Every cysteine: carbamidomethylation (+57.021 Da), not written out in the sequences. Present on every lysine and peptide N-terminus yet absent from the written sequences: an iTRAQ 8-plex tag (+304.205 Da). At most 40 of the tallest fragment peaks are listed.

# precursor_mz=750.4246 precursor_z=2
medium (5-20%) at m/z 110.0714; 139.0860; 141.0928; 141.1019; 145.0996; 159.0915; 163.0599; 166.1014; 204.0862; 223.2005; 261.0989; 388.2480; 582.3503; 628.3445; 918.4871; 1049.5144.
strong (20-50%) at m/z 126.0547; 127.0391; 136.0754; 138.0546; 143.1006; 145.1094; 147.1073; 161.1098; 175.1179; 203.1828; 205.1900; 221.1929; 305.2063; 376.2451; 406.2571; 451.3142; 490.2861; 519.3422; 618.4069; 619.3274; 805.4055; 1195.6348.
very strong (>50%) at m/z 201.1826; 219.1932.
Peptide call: ANEWLMK
Estimated probability: 99%
Chemical formula: C54[13C]14H110N16[15N]2O17S
Theoretical neutral mass: 1498.8427 Da
Error: -5.4 ppm
Intensity explained: 23%
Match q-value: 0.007
Order not fixed by the main ion series: none
What each peak is: imm(W) = 159.0915, cleaved tag = 305.2063, b1 = 376.2451, y1 = 451.3142, b2 = 490.2861, y2 = 582.3503, b3 = 619.3274, b4 = 805.4055, b5 = 918.4871

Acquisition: Cleavage enzyme: trypsin. Spectra from Q Exactive.